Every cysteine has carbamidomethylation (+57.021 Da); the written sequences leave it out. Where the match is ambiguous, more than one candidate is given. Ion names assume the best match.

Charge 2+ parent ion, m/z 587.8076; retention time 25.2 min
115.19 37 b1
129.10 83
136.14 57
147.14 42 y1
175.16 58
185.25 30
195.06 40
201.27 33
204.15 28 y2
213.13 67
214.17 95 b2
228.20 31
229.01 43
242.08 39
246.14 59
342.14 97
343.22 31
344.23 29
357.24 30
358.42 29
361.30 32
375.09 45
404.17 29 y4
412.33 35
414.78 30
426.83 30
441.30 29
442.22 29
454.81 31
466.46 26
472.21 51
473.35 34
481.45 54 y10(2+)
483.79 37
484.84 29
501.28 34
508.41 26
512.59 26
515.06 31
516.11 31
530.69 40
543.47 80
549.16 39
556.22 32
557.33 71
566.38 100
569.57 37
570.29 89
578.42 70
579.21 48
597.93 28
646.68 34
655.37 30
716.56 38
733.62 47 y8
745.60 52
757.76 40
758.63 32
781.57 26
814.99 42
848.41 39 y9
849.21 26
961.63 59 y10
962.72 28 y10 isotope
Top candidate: [+43.0058]-AVLDSGKGEAGK
Confidence: likely

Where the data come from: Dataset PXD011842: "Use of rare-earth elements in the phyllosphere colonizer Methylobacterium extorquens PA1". Sample origin: Methylorubrum extorquens PA1. Recorded for this sample: strain: PA1; material: bacterial cells. Proteins were subjected to digestion with trypsin. These are HCD spectra acquired on Orbitrap Fusion. The fragment scans are low resolution (about ±0.5 m/z).